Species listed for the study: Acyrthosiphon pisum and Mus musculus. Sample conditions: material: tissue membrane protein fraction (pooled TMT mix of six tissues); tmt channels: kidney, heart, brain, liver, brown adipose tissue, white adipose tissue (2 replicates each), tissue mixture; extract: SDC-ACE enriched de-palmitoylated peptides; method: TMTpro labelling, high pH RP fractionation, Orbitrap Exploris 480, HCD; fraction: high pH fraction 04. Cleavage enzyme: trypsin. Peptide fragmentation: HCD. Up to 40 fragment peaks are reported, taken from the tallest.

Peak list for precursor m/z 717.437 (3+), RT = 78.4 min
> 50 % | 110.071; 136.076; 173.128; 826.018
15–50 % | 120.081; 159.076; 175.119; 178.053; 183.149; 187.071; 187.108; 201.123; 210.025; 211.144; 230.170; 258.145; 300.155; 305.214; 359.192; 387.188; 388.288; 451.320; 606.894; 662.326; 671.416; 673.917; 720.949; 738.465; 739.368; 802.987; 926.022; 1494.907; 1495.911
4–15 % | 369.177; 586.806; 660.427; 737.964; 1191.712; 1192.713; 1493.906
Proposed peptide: SLGEIPIVESEIK[TMTpro]K[TMTpro] - 99%
Modifications: a TMTpro tag on K13 and a TMTpro tag on K14
Chemical formula: C85[13C]14H170N18[15N]4O29
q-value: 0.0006
Protein: Coatomer subunit beta (Copb1, Q9JIF7)
Residues: 482-495
Protein's organism: Mus musculus
Precursor neutral mass: 2149.289 Da
Labelled peaks: a2 at 173.128, b2 at 201.123, b3 at 258.145, int(LGE) at 300.155, tag ion at 305.214, a4 at 359.192, b4-H2O at 369.177, b4 at 387.188, y1 at 451.320, y5^2 at 606.894, y6^2 at 671.416, y7^2 at 720.949, y9^2 at 826.018